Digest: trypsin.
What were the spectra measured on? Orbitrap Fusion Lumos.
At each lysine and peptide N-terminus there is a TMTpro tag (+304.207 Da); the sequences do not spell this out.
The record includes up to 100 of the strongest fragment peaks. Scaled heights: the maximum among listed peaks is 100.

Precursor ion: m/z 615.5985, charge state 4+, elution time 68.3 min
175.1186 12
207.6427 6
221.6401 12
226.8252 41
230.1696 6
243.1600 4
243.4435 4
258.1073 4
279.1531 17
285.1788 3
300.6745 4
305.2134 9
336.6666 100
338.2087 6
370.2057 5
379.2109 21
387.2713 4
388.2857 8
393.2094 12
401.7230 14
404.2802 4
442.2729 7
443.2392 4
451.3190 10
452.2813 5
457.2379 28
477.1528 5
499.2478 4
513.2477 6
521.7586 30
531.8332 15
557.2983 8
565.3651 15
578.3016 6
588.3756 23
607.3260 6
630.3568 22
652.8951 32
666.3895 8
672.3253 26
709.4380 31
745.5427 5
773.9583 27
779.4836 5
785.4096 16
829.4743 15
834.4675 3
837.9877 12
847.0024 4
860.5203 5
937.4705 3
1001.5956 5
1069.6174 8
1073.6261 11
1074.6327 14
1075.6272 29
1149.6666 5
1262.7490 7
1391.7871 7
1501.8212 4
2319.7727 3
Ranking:
- HDDLQELELKGGEVIR (99%)
Modifications: only the fixed ones
Elemental formula: C95[13C]14H181N25[15N]4O34
Monoisotopic mass: 2458.3677 Da
Mass error: -1.1 ppm
Share of listed intensity explained: 61%
Backbone bonds with an ion: 12 of 15
Measured neutral mass: 2458.365 Da
Fragment ions:
* 336.67 = b3(2+)
* 652.90 = y9(2+)
* 709.44 = y10(2+)
* 521.76 = b6(2+)
* 457.24 = b5(2+)
* 773.96 = y11(2+)
* 672.33 = b3
* 588.38 = y8(2+)
* 630.36 = y6
* 279.15 = b2(2+)
* 785.41 = b4
* 531.83 = y7(2+)
* 829.47 = y12-17(2+)
* 393.21 = b4(2+)
* 175.12 = y1
* 837.99 = y12(2+)
* 221.64 = b1(2+)
* 305.21 = intact tag
* 557.30 = b2
* 442.27 = b1
* 513.25 = b6-17(2+)
* 578.30 = b7(2+)
* 387.27 = y3
* 258.11 = internal-QE